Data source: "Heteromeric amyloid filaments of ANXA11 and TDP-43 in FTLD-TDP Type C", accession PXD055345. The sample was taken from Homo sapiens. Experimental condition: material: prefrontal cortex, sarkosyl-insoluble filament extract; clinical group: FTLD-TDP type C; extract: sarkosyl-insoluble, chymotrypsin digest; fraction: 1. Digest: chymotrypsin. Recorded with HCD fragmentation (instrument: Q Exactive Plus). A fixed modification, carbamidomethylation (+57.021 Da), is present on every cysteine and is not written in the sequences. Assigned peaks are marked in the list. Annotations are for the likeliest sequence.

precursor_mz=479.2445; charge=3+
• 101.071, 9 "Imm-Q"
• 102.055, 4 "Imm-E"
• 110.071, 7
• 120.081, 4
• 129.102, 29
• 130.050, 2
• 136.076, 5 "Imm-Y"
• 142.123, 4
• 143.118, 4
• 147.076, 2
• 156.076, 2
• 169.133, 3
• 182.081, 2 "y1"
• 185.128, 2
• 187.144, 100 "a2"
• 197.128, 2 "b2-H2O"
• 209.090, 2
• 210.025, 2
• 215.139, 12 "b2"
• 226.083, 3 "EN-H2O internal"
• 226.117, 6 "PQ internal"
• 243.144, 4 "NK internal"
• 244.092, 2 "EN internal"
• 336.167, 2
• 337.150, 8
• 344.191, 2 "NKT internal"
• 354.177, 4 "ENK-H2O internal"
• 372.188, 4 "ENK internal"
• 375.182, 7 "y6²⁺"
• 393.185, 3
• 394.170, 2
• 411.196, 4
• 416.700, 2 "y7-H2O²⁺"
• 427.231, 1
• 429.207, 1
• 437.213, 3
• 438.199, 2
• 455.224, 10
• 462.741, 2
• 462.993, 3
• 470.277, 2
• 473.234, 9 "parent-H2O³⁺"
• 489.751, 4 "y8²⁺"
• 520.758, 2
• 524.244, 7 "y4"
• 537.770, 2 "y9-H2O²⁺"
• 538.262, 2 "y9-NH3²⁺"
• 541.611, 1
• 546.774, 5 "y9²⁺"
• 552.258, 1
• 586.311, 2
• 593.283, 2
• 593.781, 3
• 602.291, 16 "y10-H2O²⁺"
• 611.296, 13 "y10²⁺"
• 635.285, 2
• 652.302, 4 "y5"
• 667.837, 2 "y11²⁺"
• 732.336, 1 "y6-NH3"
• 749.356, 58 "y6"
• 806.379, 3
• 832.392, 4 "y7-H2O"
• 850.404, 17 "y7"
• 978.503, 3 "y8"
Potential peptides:
#1 TIENKTPQGREY, probability 99%
Chemical formula: C61H98N18O22; Monoisotopic mass: 1434.7103 Da; Precursor error: +0.9 ppm; Cleavages seen: 9 of 11; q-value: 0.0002